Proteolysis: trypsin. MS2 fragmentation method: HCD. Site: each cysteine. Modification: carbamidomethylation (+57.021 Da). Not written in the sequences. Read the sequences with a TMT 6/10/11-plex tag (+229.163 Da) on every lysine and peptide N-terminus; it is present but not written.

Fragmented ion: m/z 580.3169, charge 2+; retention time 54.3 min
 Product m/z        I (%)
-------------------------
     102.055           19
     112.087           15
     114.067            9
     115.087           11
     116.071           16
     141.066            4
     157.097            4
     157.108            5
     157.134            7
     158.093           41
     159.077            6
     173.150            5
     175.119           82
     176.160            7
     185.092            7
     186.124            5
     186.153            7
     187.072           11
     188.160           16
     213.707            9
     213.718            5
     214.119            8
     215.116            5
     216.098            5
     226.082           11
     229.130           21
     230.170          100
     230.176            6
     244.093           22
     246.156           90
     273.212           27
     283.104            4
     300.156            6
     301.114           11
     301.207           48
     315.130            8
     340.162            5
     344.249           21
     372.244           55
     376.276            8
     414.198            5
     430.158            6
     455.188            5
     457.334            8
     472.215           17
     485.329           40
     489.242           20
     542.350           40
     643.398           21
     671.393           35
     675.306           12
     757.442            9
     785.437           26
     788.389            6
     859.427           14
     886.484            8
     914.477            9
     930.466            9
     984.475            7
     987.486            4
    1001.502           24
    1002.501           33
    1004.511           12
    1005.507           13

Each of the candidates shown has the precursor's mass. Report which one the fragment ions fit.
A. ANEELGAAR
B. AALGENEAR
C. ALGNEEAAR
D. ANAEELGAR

Option B, AALGENEAR.

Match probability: 99%
Marked peaks: imm(E) = 102.055, imm(R-NH3) = 112.087, y1-H2O = 157.108, y1-NH3 = 158.093, int GE-CO = 159.077, y1 = 175.119, int GE = 187.072, int EN-CO = 216.098, int EN-H2O = 226.082, y2-NH3 = 229.130, cleaved tag = 230.170, int EN = 244.093, y2 = 246.156, a1 = 273.212, int GEN-H2O = 283.104, int LGE = 300.156, int GEN = 301.114, b1 = 301.207, int NEA = 315.130, a2 = 344.249, b2 = 372.244, int LGEN = 414.198, int GENE = 430.158, a3 = 457.334, y4-NH3 = 472.215, b3 = 485.329, y4 = 489.242, b4 = 542.350, a5 = 643.398, b5 = 671.393, y6 = 675.306, a6 = 757.442, b6 = 785.437, y7 = 788.389, y8 = 859.427, a7 = 886.484, b7 = 914.477